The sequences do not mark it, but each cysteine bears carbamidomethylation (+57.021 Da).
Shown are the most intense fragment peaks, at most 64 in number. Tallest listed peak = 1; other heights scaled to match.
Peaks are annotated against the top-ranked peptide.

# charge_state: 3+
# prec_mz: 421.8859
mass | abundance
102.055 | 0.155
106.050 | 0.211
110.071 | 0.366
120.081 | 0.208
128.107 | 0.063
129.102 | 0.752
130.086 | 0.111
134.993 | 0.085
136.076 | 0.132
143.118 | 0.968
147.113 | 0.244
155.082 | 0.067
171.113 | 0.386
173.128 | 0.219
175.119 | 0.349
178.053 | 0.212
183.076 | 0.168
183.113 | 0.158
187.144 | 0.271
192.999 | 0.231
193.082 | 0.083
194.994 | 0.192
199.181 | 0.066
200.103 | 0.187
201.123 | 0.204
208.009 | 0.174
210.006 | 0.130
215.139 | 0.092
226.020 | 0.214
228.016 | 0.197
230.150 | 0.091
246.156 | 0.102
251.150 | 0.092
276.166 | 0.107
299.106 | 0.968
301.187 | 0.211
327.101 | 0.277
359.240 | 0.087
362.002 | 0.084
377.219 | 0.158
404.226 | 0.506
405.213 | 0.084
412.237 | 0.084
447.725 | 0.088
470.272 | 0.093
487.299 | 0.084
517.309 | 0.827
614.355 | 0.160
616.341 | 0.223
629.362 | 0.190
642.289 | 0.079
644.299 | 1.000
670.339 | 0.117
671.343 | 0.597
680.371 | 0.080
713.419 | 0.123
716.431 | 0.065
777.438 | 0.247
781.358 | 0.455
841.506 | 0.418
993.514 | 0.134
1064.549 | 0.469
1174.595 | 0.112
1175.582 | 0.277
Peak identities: 175.12 y1, 644.30 y5, 781.36 y6, 447.73 y7++, 993.51 y8, 1064.55 y9, 200.10 b2, 1174.60 y10-H2O, 1175.58 y10-NH3, 183.08 b2-NH3, 102.06 immonium E, 110.07 immonium H
Shortlist:
#1 AQAVLHPEQDR (99%)
PTMs: none | Chemical formula: C53H86N18O18 | Explained intensity: 24% | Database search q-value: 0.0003 | Measured neutral mass: 1262.636 Da | Order not fixed by the main ion series: A1-Q2, P7-D10

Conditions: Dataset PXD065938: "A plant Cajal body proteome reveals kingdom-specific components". The sample was prepared from Nicotiana benthamiana. Sample conditions: material: leaf nuclear fractions and isolated Cajal bodies; extract: fluorescence-activated sorted nuclei and particles, crosslink reversed; method: label-free, Orbitrap Exploris 480, top20 HCD; pooled peak list. Protein cleavage by trypsin. Fragment m/z values are singly charged equivalents where a charge could be assigned, and as recorded otherwise.